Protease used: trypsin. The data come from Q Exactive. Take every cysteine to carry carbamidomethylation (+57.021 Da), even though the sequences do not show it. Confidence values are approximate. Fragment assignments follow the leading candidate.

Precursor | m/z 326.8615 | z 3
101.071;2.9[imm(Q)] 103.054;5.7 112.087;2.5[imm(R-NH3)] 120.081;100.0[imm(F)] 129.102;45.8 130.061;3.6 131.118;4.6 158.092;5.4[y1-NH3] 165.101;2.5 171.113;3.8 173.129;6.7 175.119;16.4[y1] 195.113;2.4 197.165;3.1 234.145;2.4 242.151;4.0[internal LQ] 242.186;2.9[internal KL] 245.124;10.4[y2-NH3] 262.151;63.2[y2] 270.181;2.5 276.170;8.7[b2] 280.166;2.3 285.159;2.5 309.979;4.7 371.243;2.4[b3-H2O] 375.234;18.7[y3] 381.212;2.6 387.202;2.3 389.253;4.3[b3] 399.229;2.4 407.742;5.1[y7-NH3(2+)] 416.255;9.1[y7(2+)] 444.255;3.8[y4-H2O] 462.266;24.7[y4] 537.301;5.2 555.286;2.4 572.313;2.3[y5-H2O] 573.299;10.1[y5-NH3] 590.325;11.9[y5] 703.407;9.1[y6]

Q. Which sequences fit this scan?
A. FKLQSLSR
Certainty: secure, 99%